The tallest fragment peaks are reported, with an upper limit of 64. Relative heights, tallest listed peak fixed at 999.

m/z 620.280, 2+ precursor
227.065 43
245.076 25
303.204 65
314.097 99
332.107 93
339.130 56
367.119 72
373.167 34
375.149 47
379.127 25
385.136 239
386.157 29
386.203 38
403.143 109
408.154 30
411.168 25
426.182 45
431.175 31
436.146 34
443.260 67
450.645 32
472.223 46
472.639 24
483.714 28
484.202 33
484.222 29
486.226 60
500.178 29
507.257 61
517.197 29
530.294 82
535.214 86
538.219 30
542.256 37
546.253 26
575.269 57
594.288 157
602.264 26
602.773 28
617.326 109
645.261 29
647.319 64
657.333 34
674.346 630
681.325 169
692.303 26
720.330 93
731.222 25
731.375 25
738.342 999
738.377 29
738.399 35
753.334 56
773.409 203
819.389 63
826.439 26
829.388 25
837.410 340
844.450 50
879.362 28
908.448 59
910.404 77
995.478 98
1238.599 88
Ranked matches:
1. EDSAVGSSGM[+15.9949]VGK (confident, 99%)
Mods: oxidation on M10
Chemical formula: C48H82N14O22S
Monoisotopic mass: 1238.5449 Da
Matched intensity: 72%
Backbone bonds with an ion: 8 of 12
Matched peaks: 303.204 -> y3 | 507.257 -> y5 | 594.288 -> y6 | 681.325 -> y7 | 738.342 -> y8 | 837.410 -> y9 | 908.448 -> y10 | 995.478 -> y11 | 245.076 -> b2 | 332.107 -> b3 | 403.143 -> b4 | 443.260 -> y5-CH4SO | 530.294 -> y6-CH4SO | 617.326 -> y7-CH4SO | 674.346 -> y8-CH4SO | 720.330 -> y8-H2O | 773.409 -> y9-CH4SO | 819.389 -> y9-H2O | 844.450 -> y10-CH4SO | 227.065 -> b2-H2O | 314.097 -> b3-H2O | 385.136 -> b4-H2O | 484.202 -> b5-H2O | 375.149 -> a4 | 379.127 -> internal SSGM[+15.9949]

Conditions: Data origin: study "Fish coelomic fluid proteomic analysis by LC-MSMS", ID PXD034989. Digestion: trypsin. MS used: timsTOF Pro.